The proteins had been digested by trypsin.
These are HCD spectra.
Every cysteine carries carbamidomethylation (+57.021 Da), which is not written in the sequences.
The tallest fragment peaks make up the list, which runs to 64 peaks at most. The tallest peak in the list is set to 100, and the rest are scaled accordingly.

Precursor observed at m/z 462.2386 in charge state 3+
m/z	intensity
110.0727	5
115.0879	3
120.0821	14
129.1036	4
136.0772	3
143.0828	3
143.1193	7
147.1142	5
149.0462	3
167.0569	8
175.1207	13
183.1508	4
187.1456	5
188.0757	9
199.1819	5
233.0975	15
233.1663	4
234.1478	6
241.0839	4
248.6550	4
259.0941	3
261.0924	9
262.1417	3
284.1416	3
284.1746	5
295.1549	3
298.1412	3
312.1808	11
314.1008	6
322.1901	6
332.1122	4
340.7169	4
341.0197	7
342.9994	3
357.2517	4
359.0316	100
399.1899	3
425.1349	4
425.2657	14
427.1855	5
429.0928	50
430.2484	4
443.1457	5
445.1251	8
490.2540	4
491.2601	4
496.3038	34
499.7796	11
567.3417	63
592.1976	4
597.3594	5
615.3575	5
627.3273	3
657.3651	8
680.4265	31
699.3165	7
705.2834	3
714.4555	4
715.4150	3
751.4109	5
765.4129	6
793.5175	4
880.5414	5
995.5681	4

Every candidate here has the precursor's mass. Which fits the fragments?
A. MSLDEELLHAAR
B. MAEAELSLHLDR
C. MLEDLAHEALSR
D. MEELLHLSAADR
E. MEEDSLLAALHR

Choice E (MEEDSLLAALHR). In terms of matched b and y ions, the counts are 7 for A, 2 for B, 2 for C, 4 for D and 16 for E.

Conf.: very high, 99%
Peak annotations:
H immonium	110.07
y1	175.12
a2	233.10
y4 2+	248.66
b2	261.09
y5 2+	284.17
y2-NH3	295.15
y2	312.18
internal EDS-H2O	314.10
internal ALH	322.19
internal EDS	332.11
y6 2+	340.72
y3	425.27
y4	496.30
y5	567.34
b5	592.20
y11 2+	627.33
y6	680.43
b6	705.28
y7	793.52
y8	880.54
y9	995.57